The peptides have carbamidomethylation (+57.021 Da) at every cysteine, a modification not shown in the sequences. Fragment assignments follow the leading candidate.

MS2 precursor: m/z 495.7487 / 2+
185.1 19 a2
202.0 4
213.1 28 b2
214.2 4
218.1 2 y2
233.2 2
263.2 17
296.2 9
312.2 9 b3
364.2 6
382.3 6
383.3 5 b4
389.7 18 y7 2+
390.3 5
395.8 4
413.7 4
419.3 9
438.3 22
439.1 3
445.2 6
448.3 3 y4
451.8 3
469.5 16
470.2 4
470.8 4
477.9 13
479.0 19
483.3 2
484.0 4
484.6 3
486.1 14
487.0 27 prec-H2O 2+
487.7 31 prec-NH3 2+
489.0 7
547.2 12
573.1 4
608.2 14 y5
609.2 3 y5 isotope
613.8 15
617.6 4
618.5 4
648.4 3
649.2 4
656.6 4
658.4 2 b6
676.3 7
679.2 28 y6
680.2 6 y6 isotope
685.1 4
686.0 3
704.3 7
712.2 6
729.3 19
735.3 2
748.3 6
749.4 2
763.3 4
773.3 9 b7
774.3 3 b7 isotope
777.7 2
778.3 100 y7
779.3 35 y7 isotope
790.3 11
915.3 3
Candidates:
#1 LVVACDDAK, 0.99
Modifications: only the fixed ones
Chemical formula: C41H71N11O15S
Explained intensity: 52%
Bond coverage: 6 of 8
Order not shown by the fragments: L1-V2, A8-K9

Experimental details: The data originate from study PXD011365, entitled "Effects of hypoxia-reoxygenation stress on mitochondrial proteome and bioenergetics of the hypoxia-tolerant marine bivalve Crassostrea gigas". Sample species: Magallana gigas. Experimental condition: material: gill mitochondria; extract: phosphoprotein-enriched mitochondrial proteins. Protein digestion was performed with trypsin. The fragment scans are low resolution (about ±0.5 m/z).